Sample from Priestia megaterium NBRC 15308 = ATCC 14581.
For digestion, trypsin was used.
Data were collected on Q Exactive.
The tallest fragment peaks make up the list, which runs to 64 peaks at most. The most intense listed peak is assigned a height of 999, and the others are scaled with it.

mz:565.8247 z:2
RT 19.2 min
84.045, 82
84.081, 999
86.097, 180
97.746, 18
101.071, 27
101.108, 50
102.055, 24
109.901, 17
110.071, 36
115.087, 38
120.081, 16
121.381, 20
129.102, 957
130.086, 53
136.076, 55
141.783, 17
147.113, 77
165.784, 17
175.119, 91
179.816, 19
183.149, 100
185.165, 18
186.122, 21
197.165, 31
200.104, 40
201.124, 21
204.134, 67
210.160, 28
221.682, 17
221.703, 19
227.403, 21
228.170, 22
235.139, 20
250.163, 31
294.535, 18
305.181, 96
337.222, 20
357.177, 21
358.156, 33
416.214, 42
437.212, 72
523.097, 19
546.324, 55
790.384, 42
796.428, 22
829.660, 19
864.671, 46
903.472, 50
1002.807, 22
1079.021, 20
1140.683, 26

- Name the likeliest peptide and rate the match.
  * KVLEDIQTGK - 99%

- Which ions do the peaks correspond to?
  [(84.045, "Imm-E-H2O"), (84.081, "Imm-K-NH3"), (86.097, "Imm-L/I"), (101.071, "Imm-Q"), (101.108, "a1"), (102.055, "Imm-E"), (129.102, "y1-H2O"), (130.086, "y1-NH3"), (147.113, "y1"), (186.122, "y2-H2O"), (204.134, "y2"), (210.160, "b2-H2O"), (228.170, "b2"), (305.181, "y3"), (416.214, "y4-NH3"), (546.324, "y5"), (903.472, "y8")]

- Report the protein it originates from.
  Ketol-acid reductoisomerase (NADP(+)) (ilvC, A0A0B6AX74), residues 276 to 285.

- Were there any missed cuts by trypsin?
  Total missed: 1 (after K1).

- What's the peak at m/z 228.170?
  The m/z 228.170 peak is b2, meaning the first 2 residues (KV), charge 1+.